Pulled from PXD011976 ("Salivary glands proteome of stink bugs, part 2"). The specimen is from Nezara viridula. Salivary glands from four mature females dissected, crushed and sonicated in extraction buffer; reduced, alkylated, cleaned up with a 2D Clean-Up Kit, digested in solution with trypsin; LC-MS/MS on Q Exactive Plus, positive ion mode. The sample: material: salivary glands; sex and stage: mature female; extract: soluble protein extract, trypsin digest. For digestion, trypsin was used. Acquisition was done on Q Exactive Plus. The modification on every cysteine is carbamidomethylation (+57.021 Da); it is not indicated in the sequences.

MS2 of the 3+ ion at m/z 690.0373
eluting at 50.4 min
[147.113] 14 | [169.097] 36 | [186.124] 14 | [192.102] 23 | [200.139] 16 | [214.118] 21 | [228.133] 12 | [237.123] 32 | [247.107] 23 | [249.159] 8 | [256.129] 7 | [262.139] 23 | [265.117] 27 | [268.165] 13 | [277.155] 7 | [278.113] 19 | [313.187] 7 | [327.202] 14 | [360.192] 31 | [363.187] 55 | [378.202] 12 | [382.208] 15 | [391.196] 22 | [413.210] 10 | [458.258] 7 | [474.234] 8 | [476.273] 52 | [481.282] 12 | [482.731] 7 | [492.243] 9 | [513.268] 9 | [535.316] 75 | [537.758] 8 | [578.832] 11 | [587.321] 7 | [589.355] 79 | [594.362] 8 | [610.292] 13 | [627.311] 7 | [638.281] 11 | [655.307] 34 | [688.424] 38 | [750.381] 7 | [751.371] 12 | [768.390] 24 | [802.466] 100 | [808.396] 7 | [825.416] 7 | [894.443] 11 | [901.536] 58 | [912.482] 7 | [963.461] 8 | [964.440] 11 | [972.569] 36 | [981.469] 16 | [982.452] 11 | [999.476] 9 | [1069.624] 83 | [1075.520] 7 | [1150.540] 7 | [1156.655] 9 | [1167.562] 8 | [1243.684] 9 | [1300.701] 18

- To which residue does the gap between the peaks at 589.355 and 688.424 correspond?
  The spacing of 99.069 matches valine (V), whose residue mass is 99.068.

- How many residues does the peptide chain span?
  Residue count: 19.

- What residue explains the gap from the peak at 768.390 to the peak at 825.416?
  The gap is 57.026, which matches glycine (G), residue mass 57.021.

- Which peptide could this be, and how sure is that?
  YTLYNIGSSPAVNVLLTDK
Assignment confidence: 99%

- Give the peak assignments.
  y7	802.466
y10	1069.624
y5	589.355
y10 2+	535.316
y8	901.536
y3	363.187
y4	476.273
y6	688.424
int. PA	169.097
y9	972.569
b5	655.307
a2	237.123
b3-H2O	360.192
b2	265.117
b6	768.390
y2	262.139
b2-H2O	247.107
int. LYN	391.196
int. VN	214.118
int. YN	278.113
y13	1300.701
b9-H2O	981.469
int. NI-CO	200.139
int. PAVN	382.208
int. NVL	327.202
y1	147.113
int. VN-CO	186.124
int. PAV	268.165
b6-NH3	751.371
int. NI	228.133
b3	378.202
b5-NH3	638.281
b9-NH3	982.452
y11 2+	578.832
y11	1156.655
int. TLYN	492.243
y12	1243.684
b9	999.476
int. PAVNVL	594.362
b11	1167.562
int. LY-CO	249.159
b6-H2O	750.381
int. VNV	313.187
int. LY	277.155
a5	627.311
y4-H2O	458.258
b11-NH3	1150.540
b7	825.416
int. SPA	256.129